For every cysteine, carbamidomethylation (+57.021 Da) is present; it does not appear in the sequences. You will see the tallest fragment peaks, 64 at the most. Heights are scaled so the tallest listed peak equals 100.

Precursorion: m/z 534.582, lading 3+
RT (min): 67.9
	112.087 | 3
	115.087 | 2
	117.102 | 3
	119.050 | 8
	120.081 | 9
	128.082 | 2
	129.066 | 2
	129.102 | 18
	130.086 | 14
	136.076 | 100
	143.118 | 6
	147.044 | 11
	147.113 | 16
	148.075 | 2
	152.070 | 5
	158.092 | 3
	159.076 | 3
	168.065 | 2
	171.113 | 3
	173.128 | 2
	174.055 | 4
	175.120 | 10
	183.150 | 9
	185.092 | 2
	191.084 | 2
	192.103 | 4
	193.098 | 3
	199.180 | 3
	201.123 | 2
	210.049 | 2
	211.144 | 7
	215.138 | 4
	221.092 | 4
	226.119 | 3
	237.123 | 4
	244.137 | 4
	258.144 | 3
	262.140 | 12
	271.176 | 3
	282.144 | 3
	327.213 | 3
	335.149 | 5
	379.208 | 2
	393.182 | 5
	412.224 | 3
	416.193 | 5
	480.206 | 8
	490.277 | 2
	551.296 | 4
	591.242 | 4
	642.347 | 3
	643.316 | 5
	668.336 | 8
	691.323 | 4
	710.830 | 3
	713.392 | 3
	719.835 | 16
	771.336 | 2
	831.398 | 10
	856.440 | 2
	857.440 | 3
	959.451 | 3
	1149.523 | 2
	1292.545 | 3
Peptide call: YGLRPEDYQSMDK (firm)
Modified residues: none
Elemental formula: C69H104N18O24S
Calculated monoisotopic mass: 1600.7192 Da
Protein: NADH dehydrogenase [ubiquinone] 1 beta subcomplex subunit 8, mitochondrial (ndub-8, Q9XWJ5)
Location: 73-85
Organism: Caenorhabditis elegans
Neutral mass: 1600.724 Da
Stretches of unproven order: L3-R4, P5-D7, Y8-S10
Peak annotations:
147.113 y1 +K
262.140 y2 +D
393.182 y3 +M
771.336 y6 +YQS
691.323 y11 2+
719.835 y12 2+ +G
221.092 b2 +YG
490.277 b4 +LR
831.398 b7 +PED
129.102 y1-H2O
130.086 y1-NH3
591.242 y5-NH3
710.830 y12-H2O 2+
193.098 a2
143.118 int. GL-CO
171.113 int. GL
327.213 int. GLR
112.087 immonium R-NH3
136.076 immonium Y

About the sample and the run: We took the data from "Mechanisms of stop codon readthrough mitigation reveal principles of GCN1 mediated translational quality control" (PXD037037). Organisms in this study: Caenorhabditis elegans and Homo sapiens. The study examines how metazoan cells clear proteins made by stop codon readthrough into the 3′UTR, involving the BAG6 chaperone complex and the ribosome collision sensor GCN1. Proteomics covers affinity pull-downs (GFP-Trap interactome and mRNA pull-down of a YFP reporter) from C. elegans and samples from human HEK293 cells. Peptides were produced with trypsin as the protease. Instrument used: Q Exactive HF. Fragmentation used: HCD.